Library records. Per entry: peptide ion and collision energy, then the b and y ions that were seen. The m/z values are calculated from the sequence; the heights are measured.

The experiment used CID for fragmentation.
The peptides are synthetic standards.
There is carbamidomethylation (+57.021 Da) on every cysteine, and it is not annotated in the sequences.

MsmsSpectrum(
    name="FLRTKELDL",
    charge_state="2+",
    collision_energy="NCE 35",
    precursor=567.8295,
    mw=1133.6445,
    masses=[247.129, 261.160, 323.705, 360.213, 388.227, 417.261, 437.753, 444.769, 489.255, 494.295, 502.282, 518.309, 617.350, 646.404, 718.398, 775.446, 874.499, 888.530, 987.583, 1003.557],
    heights=[792, 284, 206, 219, 748, 740, 314, 2856, 159, 1003, 10000, 228, 111, 1826, 358, 1578, 523, 1492, 49, 174],
    ann=["y2", "b2", "b5^2", "y3", "b6^2", "b3", "y7^2", "b7^2", "y4", "y8^2", "b8^2", "b4", "y5", "b5", "y6", "b6", "y7", "b7", "y8", "b8"]
)

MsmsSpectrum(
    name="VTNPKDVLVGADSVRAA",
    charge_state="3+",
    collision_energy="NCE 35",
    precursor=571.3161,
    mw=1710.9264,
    masses=[159.100, 161.092, 201.123, 252.150, 270.661, 309.664, 315.166, 317.193, 328.174, 345.182, 373.693, 377.708, 412.219, 416.262, 423.227, 434.250, 479.769, 483.785, 503.294, 512.295, 529.304, 540.314, 547.814, 605.327, 618.321, 648.843, 650.865, 655.341, 689.358, 698.378, 699.391, 746.379, 754.409, 756.412, 776.428, 806.936, 811.947, 845.448, 867.493, 958.532, 966.562, 1023.583, 1057.600, 1094.620, 1209.647, 1296.679, 1395.748, 1397.775],
    heights=[2, 60, 255, 38, 51, 264, 722, 2910, 98, 506, 4236, 101, 311, 4949, 4534, 2225, 279, 7725, 5752, 5029, 352, 655, 6841, 4392, 10000, 9189, 162, 343, 5757, 2372, 1774, 9575, 958, 1305, 6748, 142, 8818, 770, 7407, 54, 5078, 914, 2, 97, 17, 15, 9, 4],
    ann=["y3^2", "y2", "b2", "y5^2", "b5^2", "y6^2", "b3", "y3", "b6^2", "y7^2", "y8^2", "b7^2", "b4", "y4", "y9^2", "b8^2", "y10^2", "b9^2", "y5", "b10^2", "y11^2", "b5", "b11^2", "b12^2", "y6", "b13^2", "y13^2", "b6", "y7", "b14^2", "y14^2", "y8", "b7", "y15^2", "b15^2", "y16^2", "b16^2", "y9", "b8", "y10", "b9", "b10", "y11", "b11", "b12", "b13", "b14", "y14"]
)

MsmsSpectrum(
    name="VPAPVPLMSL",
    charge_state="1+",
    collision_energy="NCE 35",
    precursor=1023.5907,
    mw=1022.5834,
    masses=[350.174, 365.218, 463.258, 464.287, 560.311, 561.340, 659.380, 674.424, 756.432, 805.464, 827.470, 892.496, 924.522],
    heights=[418, 1251, 83, 3662, 10000, 184, 209, 1804, 5781, 4058, 1545, 2271, 1487],
    ann=["y3", "b4", "y4", "b5", "y5", "b6", "y6", "b7", "y7", "b8", "y8", "b9", "y9"]
)